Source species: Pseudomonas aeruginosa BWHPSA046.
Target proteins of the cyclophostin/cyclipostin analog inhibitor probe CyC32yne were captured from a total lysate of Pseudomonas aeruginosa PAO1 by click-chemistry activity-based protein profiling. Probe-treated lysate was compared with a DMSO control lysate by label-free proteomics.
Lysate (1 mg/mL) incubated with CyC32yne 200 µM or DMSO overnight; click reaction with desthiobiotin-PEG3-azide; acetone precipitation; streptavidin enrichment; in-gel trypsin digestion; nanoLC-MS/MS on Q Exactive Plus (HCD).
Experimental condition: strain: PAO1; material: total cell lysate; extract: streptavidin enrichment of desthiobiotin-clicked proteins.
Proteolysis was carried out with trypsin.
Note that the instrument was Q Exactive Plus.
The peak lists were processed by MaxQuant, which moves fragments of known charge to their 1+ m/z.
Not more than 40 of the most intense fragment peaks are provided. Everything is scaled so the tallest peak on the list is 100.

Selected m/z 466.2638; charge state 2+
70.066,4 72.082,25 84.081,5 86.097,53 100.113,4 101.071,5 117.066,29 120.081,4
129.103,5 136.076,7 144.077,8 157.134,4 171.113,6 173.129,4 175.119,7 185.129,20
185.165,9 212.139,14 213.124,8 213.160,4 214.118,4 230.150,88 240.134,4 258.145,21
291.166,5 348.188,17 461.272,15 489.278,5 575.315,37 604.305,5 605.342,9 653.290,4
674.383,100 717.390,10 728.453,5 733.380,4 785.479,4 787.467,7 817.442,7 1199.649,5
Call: SGLVEASLR
Reliability: 0.95
PTMs: none; Formula: C39H70N12O14; Calculated mass: 930.5134 Da; Mass error: -0.4 ppm; Explained intensity: 67%; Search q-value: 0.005; Order not fixed by the main ion series: S1-G2, E5-L8
What each peak is:
  72.082 imm V
  86.097 imm L/I
  117.066 a2
  171.113 int GL
  175.119 y1
  185.165 int LV-CO
  213.160 int LV
  230.150 a3
  240.134 b3-H2O
  258.145 b3
  575.315 y5
  674.383 y6
  787.467 y7